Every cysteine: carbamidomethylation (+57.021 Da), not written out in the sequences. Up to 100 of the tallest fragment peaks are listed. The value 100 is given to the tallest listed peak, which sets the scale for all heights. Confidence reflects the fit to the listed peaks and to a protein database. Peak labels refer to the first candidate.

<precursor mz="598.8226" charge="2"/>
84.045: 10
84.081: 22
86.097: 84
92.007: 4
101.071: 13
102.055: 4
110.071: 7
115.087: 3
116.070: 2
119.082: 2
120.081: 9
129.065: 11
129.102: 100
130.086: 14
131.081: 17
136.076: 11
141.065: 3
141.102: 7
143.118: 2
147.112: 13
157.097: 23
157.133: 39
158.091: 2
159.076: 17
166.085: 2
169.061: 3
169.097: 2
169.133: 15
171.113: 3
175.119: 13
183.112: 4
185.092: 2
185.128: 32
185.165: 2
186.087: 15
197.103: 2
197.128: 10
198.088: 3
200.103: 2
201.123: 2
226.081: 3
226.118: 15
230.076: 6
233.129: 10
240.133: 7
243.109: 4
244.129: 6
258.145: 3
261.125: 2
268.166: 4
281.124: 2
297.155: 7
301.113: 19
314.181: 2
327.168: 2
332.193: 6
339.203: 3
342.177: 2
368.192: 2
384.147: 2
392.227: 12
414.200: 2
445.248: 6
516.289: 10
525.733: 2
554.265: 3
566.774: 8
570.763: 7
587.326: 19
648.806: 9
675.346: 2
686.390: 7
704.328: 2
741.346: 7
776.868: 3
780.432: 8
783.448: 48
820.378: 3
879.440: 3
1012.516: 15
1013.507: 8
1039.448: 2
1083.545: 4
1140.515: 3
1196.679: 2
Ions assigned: y1 (175.119), y4 (445.248), y5 (516.289), y6 (587.326), y7 (686.390), y8 (783.448), y8^2 (392.227), y11 (1012.516), y12 (1083.545), b2 (185.128), b5 (414.200), y1-17 (158.091), a2 (157.133), internal AGG (186.087), internal GGD (230.076), internal PVA (268.166), internal AGGD (301.113), internal PVAA (339.203), internal AAAQ (342.177), Imm-Q-17 (84.045), Imm-L/I (86.097), Imm-Q (101.071)
Proposed sequence: IAGGDPVAAAQAR [confident, 99%]
Mods: none
Formula: C50H85N17O17
Cleavages seen: 8 of 12
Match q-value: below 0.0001
Protein match: valine--tRNA ligase (PANT1444_LOCUS8774, A0A7S0HG63)
Residues: 798-810
Species: Phaeocystis antarctica
Observed mass: 1195.631 Da

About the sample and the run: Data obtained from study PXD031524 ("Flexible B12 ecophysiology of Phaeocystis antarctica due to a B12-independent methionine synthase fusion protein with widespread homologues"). Organism of origin: Phaeocystis antarctica. The study examines how the Antarctic haptophyte Phaeocystis antarctica responds to a matrix of iron and vitamin B12 conditions, testing whether it requires B12. Cultures were analysed by label-free shotgun proteomics with proteogenomics, which detected a B12-independent methionine synthase fusion protein (MetE-fusion). Enzyme: trypsin. Instrument: Q Exactive.